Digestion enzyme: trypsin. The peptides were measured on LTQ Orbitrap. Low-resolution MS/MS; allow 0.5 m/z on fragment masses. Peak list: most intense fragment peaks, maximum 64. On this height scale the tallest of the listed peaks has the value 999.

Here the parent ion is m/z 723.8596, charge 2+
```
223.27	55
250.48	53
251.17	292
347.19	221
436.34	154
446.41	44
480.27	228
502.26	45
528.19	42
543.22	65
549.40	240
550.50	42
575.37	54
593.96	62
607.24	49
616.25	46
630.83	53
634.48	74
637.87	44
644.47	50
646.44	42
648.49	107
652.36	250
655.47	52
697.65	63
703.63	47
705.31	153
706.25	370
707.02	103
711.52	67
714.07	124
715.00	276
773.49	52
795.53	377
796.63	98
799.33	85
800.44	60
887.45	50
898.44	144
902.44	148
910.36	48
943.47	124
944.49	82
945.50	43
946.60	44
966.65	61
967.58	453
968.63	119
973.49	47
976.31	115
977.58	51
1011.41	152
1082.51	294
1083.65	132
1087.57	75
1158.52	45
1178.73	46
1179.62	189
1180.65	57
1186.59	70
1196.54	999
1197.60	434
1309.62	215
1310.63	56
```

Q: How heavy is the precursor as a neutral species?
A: First m/z − 1.00728, then × 2: 1445.705 Da.

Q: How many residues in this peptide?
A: 12 amino acid residues.

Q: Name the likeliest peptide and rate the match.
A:
1. HLNDGDFVLFNR (secure)

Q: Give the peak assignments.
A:
* 436.34 = y3
* 549.40 = y4
* 648.49 = y5
* 795.53 = y6
* 967.58 = y8
* 1082.51 = y9
* 1196.54 = y10
* 1309.62 = y11
* 655.47 = y11 2+
* 251.17 = b2
* 480.27 = b4
* 652.36 = b6
* 799.33 = b7
* 898.44 = b8
* 1011.41 = b9
* 1158.52 = b10
* 1178.73 = y10-H2O
* 1179.62 = y10-NH3
* 347.19 = b3-H2O
* 634.48 = b6-H2O
* 223.27 = a2
* 715.00 = precursor-H2O 2+
* 550.50 = y4 M+1
* 796.63 = y6 M+1
* 968.63 = y8 M+1
* 1083.65 = y9 M+1
* 1180.65 = y10-NH3 M+1
* 1197.60 = y10 M+1
* 1310.63 = y11 M+1

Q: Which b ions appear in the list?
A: b2, b4, b6, b7, b8, b9 and b10.

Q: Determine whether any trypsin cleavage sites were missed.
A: No missed sites.

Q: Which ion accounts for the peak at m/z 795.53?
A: Ion: y6. m/z: 795.53. Corresponds to the last 6 residues (FVLFNR), charge 1+.